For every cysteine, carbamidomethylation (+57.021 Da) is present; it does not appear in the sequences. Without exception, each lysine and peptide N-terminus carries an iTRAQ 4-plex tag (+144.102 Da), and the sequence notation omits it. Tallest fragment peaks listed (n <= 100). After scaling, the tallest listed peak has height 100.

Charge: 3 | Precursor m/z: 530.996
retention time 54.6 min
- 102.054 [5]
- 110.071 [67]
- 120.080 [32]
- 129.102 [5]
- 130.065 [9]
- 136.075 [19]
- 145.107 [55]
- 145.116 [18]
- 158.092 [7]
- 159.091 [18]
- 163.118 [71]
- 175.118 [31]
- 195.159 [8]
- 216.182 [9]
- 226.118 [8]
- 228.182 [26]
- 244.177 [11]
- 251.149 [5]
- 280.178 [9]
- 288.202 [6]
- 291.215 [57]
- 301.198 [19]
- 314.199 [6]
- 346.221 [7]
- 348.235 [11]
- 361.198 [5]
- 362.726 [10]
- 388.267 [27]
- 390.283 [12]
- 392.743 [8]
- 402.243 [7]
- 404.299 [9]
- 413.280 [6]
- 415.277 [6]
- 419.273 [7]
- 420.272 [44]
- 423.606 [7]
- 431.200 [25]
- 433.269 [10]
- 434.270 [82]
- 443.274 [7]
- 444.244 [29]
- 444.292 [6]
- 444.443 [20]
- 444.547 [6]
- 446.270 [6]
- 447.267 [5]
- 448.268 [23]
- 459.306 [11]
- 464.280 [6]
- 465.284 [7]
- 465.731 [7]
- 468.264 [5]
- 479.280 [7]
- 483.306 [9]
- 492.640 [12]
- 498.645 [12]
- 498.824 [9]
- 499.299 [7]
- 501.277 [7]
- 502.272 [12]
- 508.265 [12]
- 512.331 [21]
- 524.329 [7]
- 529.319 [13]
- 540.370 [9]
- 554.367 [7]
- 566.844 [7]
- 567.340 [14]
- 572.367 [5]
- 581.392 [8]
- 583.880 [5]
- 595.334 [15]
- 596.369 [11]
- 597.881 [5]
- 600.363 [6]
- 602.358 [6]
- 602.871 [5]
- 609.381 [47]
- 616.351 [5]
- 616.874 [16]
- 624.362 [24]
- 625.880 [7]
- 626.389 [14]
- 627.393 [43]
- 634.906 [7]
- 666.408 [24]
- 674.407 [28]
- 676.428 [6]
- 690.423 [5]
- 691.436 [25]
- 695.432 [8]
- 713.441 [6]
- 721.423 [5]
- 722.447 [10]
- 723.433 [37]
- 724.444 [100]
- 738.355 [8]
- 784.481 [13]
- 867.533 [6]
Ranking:
  VGFFKPPAAKP, probability 0.99
Monoisotopic mass: 1589.9659 Da
Intensity explained: 38%
Cleavages seen: 8 of 10
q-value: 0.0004
Observed mass: 1589.966 Da
Residues whose order the peaks leave open: P7-A8, K10-P11
What each peak is:
mz,ion
120.080,immonium F
216.182,a1
244.177,b1
301.198,b2
314.199,y5 2+
362.726,y6 2+
388.267,y2
415.277,internal AAK
420.272,a3
434.270,b5 2+
448.268,b3
459.306,y3
498.824,y7 2+
512.331,y4-H2O
566.844,b8 2+
567.340,a4
595.334,b4
602.358,b9 2+
609.381,internal PPAAK
624.362,internal GFFK
627.393,y5
674.407,y10 2+
724.444,y6
867.533,b5

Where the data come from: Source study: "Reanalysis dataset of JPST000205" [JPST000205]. Source organism: Homo sapiens. The digesting enzyme was trypsin. Data acquired on LTQ Orbitrap Velos.